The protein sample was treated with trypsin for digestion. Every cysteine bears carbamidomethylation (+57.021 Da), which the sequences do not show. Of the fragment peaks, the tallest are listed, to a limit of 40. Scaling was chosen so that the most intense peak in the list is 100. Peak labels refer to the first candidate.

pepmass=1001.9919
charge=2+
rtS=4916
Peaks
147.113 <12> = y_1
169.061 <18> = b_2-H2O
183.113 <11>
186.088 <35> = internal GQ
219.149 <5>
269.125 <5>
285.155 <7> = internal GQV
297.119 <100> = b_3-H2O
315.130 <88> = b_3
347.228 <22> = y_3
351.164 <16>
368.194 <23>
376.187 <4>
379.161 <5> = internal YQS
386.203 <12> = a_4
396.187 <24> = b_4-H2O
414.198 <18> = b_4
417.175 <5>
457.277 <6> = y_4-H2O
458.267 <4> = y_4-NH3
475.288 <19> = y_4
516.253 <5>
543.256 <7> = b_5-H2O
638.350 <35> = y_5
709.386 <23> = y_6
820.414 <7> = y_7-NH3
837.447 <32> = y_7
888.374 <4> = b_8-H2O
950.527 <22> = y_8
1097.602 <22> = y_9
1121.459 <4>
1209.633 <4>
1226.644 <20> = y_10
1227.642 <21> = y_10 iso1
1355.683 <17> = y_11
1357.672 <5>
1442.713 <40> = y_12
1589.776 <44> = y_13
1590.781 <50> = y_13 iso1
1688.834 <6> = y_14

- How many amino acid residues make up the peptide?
  A total of 17 residues.

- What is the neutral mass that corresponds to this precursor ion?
  The neutral mass is 2001.969 Da, from (m/z − 1.00728) × 2.

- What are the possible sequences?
  EGQVFSEEFIQAYQSLK (prob. 99%)

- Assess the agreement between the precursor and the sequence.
  We calculate m/z 1001.9915, so the error is +0.4 ppm.

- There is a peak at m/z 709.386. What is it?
  Identity of m/z 709.386: y_6 - the last 6 residues (AYQSLK), charge 1+.